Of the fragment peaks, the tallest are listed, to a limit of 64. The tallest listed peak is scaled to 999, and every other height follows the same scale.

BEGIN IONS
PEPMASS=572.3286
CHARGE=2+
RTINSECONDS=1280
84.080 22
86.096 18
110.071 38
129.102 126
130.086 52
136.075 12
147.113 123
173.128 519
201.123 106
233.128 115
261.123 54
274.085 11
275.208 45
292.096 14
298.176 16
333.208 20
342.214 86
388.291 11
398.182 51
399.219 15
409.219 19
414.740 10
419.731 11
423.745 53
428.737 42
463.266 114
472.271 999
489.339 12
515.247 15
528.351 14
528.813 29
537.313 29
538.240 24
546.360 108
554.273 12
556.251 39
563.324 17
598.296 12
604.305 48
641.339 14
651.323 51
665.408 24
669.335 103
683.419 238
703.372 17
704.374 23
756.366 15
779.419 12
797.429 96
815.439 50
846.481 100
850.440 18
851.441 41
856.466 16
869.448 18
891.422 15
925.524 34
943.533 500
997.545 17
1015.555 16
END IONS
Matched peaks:
- y1 +K, 147.113
- y2 +K, 275.208
- y3 +I, 388.291
- y4 +T, 489.339
- y5 +G, 546.360
- y6 +H, 683.419
- y6++, 342.214
- y7 +Y, 846.481
- y7++, 423.745
- y8 +P, 943.533
- y8++, 472.271
- y9++ +L, 528.813
- b2 +SL, 201.123
- b3 +P, 298.176
- b5 +YH, 598.296
- b7 +GT, 756.366
- b8 +I, 869.448
- b9 +K, 997.545
- y1-H2O, 129.102
- y1-NH3, 130.086
- y5-H2O, 528.351
- y6-H2O, 665.408
- y6-H2O++, 333.208
- y7-H2O++, 414.740
- y8-H2O, 925.524
- y8-H2O++, 463.266
- b8-H2O, 851.441
- a2, 173.128
- p-H2O++, 563.324
- internal-PY-CO, 233.128
- internal-PY, 261.123
- internal-PYH, 398.182
- internal-HGTI, 409.219
- internal-PYHGT, 556.251
- internal-PYHGTI, 669.335
- imm(K-NH3), 84.080
- imm(L/I), 86.096
- imm(H), 110.071
- imm(Y), 136.075
Proposed sequence: SLPYHGTIKK
Confidence: 99%
Mods: none
Monoisotopic mass: 1142.6448 Da
Error: -1.9 ppm
Intensity explained: 88%
Backbone bonds with an ion: 9 of 9
Residues the ladder does not order: none
Likely co-fragmented peptide: GSM[+15.9949]FVSGQQGK [z=2] - b3 292.096, y6 604.305, y7 703.372, y8 850.440

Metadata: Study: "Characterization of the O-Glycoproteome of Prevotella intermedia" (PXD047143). Species of origin: Prevotella intermedia ATCC 25611 = DSM 20706. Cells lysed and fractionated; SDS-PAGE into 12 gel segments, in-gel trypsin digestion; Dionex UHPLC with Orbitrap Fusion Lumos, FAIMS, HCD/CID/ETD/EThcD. The sample: strain: ATCC 25611. Protease for the digest: trypsin. Note that the instrument was Orbitrap Fusion Lumos.